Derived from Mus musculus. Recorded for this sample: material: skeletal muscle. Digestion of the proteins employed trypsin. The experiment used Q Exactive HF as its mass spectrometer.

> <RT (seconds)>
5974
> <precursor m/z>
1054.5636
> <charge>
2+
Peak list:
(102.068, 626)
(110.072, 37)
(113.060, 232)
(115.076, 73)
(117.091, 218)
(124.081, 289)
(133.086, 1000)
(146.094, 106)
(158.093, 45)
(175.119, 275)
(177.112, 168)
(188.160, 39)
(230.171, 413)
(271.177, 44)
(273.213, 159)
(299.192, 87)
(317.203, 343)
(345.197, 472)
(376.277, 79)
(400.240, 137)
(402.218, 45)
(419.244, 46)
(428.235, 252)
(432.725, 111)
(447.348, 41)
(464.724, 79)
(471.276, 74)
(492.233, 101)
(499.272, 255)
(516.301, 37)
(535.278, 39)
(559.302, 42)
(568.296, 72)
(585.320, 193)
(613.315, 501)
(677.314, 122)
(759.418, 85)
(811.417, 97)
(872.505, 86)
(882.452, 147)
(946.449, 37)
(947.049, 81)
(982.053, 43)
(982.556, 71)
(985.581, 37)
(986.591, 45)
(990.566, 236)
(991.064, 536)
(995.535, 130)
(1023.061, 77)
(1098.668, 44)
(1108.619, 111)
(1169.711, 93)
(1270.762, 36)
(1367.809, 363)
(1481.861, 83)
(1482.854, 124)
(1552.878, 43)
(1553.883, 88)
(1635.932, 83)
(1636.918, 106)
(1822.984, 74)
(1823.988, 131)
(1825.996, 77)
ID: [TMT6plex]-DM[Oxidation]ANPTALLLSAVM[Oxidation]MLR
Estimated confidence: 90%
Mods: a TMT 6/10/11-plex tag on the N-terminus, oxidation on M2 and oxidation on M14 | Molecular formula: C87[13C]4H159N22[15N]O27S3 | Monoisotopic mass: 2107.1042 Da | Intensity explained: 45% | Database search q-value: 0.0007 | Protein match: Isocitrate dehydrogenase [NAD] subunit alpha, mitochondrial (Idh3a, Q9D6R2) | Location: 300-316 | Species: Mus musculus | Stretches of unproven order: A3-N4, P5-A7, L8-M14, M15-L16
Peak annotations: y1 at 175.119; y3 at 419.244; b1 at 345.197; b2 at 492.233; b4 at 677.314; b7 at 946.449; y1-NH3 at 158.093; y2-NH3 at 271.177; y3-NH3 at 402.218; y7-CH4SO at 759.418; y8-CH4SO at 872.505; y9-CH4SO at 985.581; y10-CH4SO at 1098.668; y11-CH4SO at 1169.711; y12-CH4SO at 1270.762; y13-CH4SO at 1367.809; y14-CH4SO at 1481.861; b2-CH4SO at 428.235; b3-CH4SO at 499.272; b4-CH4SO at 613.315; b6-CH4SO at 811.417; b7-CH4SO at 882.452; b8-CH4SO at 995.535; b9-CH4SO at 1108.619; a1 at 317.203; a3 at 535.278; whole tag at 230.171; y9-CH4SO M+1 at 986.591; y14-CH4SO M+1 at 1482.854